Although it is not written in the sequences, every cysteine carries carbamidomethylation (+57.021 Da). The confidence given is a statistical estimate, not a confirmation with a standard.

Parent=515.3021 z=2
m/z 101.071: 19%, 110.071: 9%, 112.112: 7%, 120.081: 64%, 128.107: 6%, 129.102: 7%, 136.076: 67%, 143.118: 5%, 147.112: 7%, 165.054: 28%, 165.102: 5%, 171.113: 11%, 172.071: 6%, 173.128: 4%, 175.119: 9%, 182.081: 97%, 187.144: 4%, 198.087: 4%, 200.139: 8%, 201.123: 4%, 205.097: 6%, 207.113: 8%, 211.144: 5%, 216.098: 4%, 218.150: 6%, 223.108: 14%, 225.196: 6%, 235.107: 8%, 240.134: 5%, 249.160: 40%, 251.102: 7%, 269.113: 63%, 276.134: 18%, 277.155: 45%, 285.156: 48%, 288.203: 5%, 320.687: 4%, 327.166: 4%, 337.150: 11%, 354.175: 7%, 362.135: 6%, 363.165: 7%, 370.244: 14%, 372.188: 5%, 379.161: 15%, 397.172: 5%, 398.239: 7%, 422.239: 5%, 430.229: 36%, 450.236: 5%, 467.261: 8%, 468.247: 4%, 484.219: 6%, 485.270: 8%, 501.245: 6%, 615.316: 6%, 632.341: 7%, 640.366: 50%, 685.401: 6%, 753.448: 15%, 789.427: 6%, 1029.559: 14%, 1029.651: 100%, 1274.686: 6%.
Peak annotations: 147.112: y1; 218.150: y2; 430.229: y4; 640.366: y6; 320.687: y6^2+; 753.448: y7; 277.155: b2; 129.102: y1-H2O; 200.139: y2-H2O; 201.123: y2-NH3; 249.160: a2; 136.076: imm(Y)
Best hit: IYIPLPDAK (almost certain)
Formula: C50H80N10O13
Precursor error: -1.0 ppm
Share of listed intensity explained: 28%
Cleavages seen: 5 of 8
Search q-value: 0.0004
Observed mass: 1028.590 Da

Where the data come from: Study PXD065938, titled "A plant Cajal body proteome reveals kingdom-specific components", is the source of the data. Species of origin: Nicotiana benthamiana. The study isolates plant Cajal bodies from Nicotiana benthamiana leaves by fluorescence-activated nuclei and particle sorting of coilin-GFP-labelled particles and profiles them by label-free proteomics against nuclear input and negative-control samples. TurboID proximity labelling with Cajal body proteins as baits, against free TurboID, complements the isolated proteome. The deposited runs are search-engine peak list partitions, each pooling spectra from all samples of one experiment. Conditions of this sample: material: leaf nuclear fractions and isolated Cajal bodies; extract: fluorescence-activated sorted nuclei and particles, crosslink reversed; method: label-free, Orbitrap Exploris 480, top20 HCD; pooled peak list. Enzymatic digestion was performed using trypsin. These are deconvoluted peaks, so an ion of higher charge, the precursor included, can appear at its 1+ m/z.